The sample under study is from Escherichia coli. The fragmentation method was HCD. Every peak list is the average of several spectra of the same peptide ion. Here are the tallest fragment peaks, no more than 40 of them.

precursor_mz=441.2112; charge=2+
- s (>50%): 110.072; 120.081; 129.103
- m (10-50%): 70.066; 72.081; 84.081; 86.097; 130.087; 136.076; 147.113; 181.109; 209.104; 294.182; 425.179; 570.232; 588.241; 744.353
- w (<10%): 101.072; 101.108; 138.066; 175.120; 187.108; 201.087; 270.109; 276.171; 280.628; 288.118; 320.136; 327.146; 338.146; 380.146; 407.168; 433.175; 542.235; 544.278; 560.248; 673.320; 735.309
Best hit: HAESYFK
Confidence: 99%
Chemical formula: C41H56N10O12
Order not fixed by the main ion series: none
Peak labels: 84.081 imm. K-17, 101.108 imm. K, 110.072 imm. H, 120.081 imm. F, 129.103 y1-18, 130.087 y1-17, 136.076 imm. Y, 147.113 y1, 181.109 a2, 201.087 internal AE, 209.104 b2, 270.109 internal AES-18, 276.171 y2-18, 288.118 internal AES, 294.182 y2, 320.136 b3-18, 338.146 b3, 380.146 internal ESY, 407.168 b4-18, 425.179 b4, 544.278 y4, 560.248 a5, 570.232 b5-18, 588.241 b5, 673.320 y5, 735.309 b6, 744.353 y6